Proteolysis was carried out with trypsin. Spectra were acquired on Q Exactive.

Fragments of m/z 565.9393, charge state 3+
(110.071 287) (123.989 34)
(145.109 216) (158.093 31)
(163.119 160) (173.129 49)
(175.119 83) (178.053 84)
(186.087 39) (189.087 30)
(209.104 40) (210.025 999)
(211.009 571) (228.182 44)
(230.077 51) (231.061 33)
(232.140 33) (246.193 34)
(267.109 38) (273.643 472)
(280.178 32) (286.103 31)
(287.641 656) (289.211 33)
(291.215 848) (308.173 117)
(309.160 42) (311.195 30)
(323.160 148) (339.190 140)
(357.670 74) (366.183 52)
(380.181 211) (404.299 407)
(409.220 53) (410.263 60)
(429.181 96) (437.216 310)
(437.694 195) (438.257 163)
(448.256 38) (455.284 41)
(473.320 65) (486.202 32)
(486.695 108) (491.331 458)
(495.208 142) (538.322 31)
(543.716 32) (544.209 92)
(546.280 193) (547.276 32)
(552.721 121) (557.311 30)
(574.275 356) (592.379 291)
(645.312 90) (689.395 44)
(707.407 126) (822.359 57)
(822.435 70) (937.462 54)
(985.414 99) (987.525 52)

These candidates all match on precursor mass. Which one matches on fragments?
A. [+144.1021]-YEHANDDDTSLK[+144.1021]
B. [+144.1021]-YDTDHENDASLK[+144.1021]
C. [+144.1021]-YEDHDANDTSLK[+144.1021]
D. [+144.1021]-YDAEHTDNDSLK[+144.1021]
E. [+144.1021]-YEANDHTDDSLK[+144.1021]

Candidate A, [+144.1021]-YEHANDDDTSLK[+144.1021]. Per candidate, the matched b and y ions number 17 for A, 4 for B, 9 for C, 4 for D and 7 for E.

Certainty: high, 99%
Annotated peaks:
- 291.215: y1+
- 287.641: b3++
- 491.331: y3+
- 404.299: y2+
- 574.275: b3+
- 437.216: b2+
- 592.379: y4+
- 110.071: imm. H
- 145.109: cleaved tag
- 380.181: b5++
- 437.694: b6++
- 546.280: a3+
- 323.160: b4++
- 495.208: b7++
- 707.407: y5+
- 552.721: b8++
- 308.173: b1+
- 486.695: b7-NH3++
- 429.181: b6-NH3++
- 544.209: b8-NH3++
- 645.312: b4+
- 822.435: y6+
- 473.320: y3-H2O+
- 937.462: y7+
- 409.220: a2+
- 230.077: internal ND
- 689.395: y5-H2O+
- 209.104: internal HA
- 186.087: internal AN
- 267.109: internal EH
- 231.061: internal DD
- 486.202: b7-H2O++
- 543.716: b8-H2O++
- 280.178: a1+
- 158.093: internal AN-CO
- 189.087: internal TS